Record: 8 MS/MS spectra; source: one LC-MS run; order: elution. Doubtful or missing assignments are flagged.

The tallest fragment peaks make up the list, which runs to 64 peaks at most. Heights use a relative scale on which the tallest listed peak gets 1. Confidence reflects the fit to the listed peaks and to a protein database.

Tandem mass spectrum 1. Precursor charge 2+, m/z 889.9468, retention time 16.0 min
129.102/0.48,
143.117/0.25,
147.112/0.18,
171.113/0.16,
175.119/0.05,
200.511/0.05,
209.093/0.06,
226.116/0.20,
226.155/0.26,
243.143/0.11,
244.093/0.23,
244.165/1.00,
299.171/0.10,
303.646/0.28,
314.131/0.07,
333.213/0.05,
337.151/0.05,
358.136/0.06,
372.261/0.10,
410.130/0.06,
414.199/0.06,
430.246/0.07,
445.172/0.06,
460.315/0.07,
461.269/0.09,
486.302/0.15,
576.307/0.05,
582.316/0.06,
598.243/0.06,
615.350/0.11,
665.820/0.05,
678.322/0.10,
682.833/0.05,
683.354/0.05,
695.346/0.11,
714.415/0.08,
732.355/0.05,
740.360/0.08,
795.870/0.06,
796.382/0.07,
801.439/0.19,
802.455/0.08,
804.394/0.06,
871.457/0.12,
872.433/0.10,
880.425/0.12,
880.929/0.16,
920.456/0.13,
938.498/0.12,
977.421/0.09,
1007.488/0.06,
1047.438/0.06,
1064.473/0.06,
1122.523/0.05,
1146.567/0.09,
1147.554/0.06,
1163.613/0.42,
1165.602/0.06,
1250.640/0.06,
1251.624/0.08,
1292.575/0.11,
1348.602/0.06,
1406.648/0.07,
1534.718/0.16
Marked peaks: y1-H2O at 129.102, a2 at 143.117, y1 at 147.112, b2 at 171.113, int(PQ) at 226.116, y2-H2O at 226.155, int(NK) at 243.143, int(QD) at 244.093, y2 at 244.165, b3 at 299.171, int(QDN) at 358.136, y3 at 372.261, b4 at 414.199, y4 at 486.302, y10²⁺ at 582.316, b6-NH3 at 598.243, y5 at 615.350, int(PQHSVE) at 678.322, y6 at 714.415, y13²⁺ at 740.360, y14-NH3²⁺ at 795.870, y7 at 801.439, y14²⁺ at 804.394, p-H2O²⁺ at 880.425, p-NH3²⁺ at 880.929, y8 at 938.498, b10-NH3 at 1047.438, b10 at 1064.473, y10 at 1163.613, y11 at 1250.640, b12 at 1292.575, b13 at 1406.648, b14 at 1534.718
Best hit: GIQDNSPQHSVENKPK as its M+1 isotope
Chance of being right: 99%
Monoisotopic mass: 1776.8755 Da
Intensity explained: 70%
Neutral mass: 1777.879 Da (M+1 peak)

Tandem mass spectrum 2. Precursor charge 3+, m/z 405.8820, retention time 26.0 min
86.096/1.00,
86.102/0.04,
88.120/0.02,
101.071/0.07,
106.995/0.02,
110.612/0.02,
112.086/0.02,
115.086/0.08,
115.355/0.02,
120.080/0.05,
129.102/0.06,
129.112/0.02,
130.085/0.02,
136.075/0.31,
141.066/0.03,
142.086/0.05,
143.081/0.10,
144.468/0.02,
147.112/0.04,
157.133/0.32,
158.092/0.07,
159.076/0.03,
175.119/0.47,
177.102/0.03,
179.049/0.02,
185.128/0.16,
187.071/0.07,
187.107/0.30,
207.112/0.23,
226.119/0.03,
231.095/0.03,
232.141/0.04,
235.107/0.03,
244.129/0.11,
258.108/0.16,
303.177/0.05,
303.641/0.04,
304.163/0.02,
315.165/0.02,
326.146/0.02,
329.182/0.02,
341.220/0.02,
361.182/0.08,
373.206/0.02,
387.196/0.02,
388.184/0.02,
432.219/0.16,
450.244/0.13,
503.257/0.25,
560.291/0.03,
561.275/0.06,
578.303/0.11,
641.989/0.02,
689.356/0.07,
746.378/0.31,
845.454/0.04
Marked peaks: L/I immonium at 86.096, R-NH3 immonium at 112.086, int(AA-CO) at 115.086, R immonium at 129.112, int(AA) at 143.081, a2 at 157.133, y1-NH3 at 158.092, int(AD-CO) at 159.076, y1 at 175.119, b2 at 185.128, int(AD) at 187.071, int(GK[Carboxymethyl]) at 244.129, int(AAD) at 258.108, y2 at 304.163, int(GK[Carboxymethyl]A) at 315.165, y4 at 432.219, y5 at 503.257, y6 at 689.356, y7 at 746.378, y8 at 845.454
Best hit: LAADVGK[Carboxymethyl]AGAER
Chance of being right: 75%
Neutral mass: 1214.624 Da

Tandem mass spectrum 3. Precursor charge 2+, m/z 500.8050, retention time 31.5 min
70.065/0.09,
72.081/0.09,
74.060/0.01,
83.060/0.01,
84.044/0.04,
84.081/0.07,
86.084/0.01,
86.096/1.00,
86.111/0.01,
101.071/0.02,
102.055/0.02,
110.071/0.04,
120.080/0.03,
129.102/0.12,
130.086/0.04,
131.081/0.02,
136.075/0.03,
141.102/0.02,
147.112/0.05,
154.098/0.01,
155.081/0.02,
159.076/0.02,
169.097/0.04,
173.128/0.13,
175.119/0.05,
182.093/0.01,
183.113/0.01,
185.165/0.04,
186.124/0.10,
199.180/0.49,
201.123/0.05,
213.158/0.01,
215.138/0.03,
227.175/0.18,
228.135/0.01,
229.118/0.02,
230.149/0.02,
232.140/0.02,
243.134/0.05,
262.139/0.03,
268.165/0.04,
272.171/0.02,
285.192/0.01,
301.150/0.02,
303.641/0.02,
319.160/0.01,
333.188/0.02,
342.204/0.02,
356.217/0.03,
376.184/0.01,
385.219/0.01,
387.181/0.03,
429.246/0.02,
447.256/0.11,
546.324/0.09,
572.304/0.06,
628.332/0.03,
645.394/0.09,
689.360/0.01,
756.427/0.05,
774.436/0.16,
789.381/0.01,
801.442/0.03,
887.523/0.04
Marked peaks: V immonium at 72.081, E-H2O immonium at 84.044, K-NH3 immonium at 84.081, L/I immonium at 86.096, E immonium at 102.055, y1-H2O at 129.102, y1-NH3 at 130.086, y1 at 147.112, a2 at 199.180, int(EV-CO) at 201.123, int(LE-CO) at 215.138, b2 at 227.175, int(EV) at 229.118, int(LE) at 243.134, y2 at 262.139, int(VK[Carbamidomethyl]) at 285.192, int(K[Carbamidomethyl]D) at 301.150, int(LEV) at 342.204, b3 at 356.217, y3-H2O at 429.246, y3 at 447.256, y4 at 546.324, y5 at 645.394, y6-H2O at 756.427, y6 at 774.436, y7 at 887.523
Best hit: ILEVVK[Carbamidomethyl]DK
Chance of being right: 60%
Other candidates: ILEVVKD[Carbamidomethyl]K - 15%
The doubt is over which residue is modified.
Neutral mass: 999.595 Da

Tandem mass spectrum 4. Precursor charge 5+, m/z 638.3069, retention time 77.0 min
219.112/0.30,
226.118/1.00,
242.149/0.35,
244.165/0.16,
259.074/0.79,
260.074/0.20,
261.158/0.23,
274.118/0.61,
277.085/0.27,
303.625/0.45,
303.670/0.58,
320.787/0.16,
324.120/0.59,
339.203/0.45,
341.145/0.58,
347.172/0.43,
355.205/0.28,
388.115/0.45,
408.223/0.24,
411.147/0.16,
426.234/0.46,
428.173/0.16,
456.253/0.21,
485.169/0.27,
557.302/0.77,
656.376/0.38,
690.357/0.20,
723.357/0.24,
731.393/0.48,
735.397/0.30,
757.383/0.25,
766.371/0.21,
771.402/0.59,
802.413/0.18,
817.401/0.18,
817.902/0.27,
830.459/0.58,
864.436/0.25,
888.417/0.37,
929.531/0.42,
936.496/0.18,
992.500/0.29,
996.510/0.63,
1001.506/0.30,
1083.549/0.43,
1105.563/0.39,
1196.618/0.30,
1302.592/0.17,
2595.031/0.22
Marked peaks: b2-H2O at 259.074, b2 at 277.085, int(PQL) at 339.203, int(PNE) at 341.145, y3 at 355.205, b3-H2O at 388.115, int(SPQL) at 426.234, y4 at 456.253, b4-H2O at 485.169, y5 at 557.302, y6 at 656.376, y7 at 771.402, y9 at 996.510, y10 at 1083.549, y11 at 1196.618
Best hit: EM[Oxidation]EPLGWIHTQPNESPQLSPQDVTTHAK as its M+1 isotope
Chance of being right: 70%
Other candidates: EM[Oxidation]EPLGWIHTQPN[Deamidated]ESPQLSPQDVTTHAK - 10%
A deamidated peptide is hard to tell from a heavier isotope of the unmodified one.
Neutral mass: 3186.498 Da (M+1 peak)

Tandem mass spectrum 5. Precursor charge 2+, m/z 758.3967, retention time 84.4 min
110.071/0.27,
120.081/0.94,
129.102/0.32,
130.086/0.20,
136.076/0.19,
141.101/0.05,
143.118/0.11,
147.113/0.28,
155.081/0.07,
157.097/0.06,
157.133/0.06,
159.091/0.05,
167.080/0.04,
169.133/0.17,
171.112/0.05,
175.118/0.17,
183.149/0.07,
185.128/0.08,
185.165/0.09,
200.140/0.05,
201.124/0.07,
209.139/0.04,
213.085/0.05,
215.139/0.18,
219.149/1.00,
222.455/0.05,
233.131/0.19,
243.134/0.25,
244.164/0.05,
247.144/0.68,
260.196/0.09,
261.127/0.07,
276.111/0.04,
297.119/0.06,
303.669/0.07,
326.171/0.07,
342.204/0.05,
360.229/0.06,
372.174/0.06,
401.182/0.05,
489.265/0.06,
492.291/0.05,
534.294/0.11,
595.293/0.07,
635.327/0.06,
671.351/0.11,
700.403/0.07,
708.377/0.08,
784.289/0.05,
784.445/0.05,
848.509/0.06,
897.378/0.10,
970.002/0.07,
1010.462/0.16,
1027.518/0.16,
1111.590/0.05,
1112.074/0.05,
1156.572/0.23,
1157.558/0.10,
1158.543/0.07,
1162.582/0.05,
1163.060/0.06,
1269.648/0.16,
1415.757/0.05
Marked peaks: none made
Best hit: unknown
Neutral mass: 1514.779 Da

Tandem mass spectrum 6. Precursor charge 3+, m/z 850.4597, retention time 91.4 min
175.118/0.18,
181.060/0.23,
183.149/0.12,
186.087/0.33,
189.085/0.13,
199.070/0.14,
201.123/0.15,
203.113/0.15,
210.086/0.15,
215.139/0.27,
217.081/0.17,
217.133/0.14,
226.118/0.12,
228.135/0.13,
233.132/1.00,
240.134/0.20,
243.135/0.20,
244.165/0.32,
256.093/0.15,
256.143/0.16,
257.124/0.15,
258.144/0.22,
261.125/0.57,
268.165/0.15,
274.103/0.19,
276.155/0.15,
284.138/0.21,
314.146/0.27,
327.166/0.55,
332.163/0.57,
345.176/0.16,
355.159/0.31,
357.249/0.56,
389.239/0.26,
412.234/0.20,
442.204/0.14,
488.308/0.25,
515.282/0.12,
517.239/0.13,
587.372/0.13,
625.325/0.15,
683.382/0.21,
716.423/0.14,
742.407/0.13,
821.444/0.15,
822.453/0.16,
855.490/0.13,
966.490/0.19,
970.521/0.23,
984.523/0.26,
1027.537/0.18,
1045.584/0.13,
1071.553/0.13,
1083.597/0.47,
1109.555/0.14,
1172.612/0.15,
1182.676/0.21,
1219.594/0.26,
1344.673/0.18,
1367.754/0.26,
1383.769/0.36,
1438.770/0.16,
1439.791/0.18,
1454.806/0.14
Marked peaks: b3 at 186.087, b4 at 314.146, y3 at 357.249, b5 at 442.204, y13-H2O²⁺ at 683.382, y20-NH3²⁺ at 1045.584, y13 at 1383.769, y14 at 1454.806
Best hit: AGGQQVTLTTHAPFGLGAHFTVPLK as its M+1 isotope
Chance of being right: 75%
Neutral mass: 2548.357 Da (M+1 peak)

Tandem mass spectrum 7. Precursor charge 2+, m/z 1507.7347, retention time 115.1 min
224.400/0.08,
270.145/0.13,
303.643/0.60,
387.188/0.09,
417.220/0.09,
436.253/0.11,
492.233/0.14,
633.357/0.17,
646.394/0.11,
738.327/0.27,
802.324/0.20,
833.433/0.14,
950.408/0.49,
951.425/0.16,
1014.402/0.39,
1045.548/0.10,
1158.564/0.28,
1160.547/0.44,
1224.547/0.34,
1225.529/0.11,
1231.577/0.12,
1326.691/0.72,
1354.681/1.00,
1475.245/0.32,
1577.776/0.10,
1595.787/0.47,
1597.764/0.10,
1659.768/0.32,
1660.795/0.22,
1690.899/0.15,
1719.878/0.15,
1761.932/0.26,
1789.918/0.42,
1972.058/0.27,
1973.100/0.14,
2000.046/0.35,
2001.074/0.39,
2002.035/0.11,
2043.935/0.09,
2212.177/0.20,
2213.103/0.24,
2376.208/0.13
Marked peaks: none made
Best hit: no confident match
Neutral mass: 3013.455 Da

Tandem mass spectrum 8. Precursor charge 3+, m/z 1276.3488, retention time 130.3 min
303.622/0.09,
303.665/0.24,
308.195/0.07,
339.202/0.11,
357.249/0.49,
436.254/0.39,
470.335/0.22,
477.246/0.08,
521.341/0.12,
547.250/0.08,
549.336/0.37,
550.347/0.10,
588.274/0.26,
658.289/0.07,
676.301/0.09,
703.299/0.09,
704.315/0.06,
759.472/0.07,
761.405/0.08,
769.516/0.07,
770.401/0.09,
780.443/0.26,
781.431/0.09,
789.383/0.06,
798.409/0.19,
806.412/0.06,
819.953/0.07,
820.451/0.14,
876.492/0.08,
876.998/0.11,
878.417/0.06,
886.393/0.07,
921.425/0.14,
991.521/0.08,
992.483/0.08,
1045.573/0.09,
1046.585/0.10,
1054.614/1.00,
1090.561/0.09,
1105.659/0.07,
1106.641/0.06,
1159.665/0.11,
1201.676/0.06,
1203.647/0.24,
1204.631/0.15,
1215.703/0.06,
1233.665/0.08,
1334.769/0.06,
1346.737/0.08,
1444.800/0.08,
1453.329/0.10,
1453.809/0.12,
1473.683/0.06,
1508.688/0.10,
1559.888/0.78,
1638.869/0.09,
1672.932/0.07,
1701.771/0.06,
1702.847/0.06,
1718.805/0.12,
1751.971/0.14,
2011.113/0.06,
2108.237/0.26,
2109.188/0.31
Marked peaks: int(PLP) at 308.195, int(QPL) at 339.202, y3 at 357.249, int(QPLP) at 436.254, y4 at 470.335, int(PPLQI) at 549.336, int(PFGTGQ) at 588.274, b7-NH3 at 676.301, y7 at 769.516, y14²⁺ at 780.443, b8-NH3 at 789.383, b8 at 806.412, b9 at 921.425, y19²⁺ at 1054.614, y10 at 1105.659, y21²⁺ at 1159.665, y12 at 1334.769, y13-H2O at 1444.800, y27²⁺ at 1453.329, b15 at 1508.688, y14 at 1559.888, b17 at 1718.805, y19 at 2108.237
Best hit: LSSSFGNLDPFGTGQPLPPLQIPQQTAQHSIVLPLK as its M+1 isotope
Chance of being right: 70%
Other candidates: LSSSFGNLDPFGTGQ[Deamidated]PLPPLQIPQQTAQHSIVLPLK - 15%
Neutral mass: 3826.025 Da (M+1 peak)

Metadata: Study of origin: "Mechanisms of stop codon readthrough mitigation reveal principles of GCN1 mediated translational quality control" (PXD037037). The study's record names Caenorhabditis elegans and Homo sapiens. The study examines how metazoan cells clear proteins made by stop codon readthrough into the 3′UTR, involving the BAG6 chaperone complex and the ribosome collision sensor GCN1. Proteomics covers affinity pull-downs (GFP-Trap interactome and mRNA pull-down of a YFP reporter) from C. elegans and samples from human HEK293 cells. Proteins were digested with trypsin. Peptides were fragmented with HCD and the spectra were recorded on Q Exactive HF.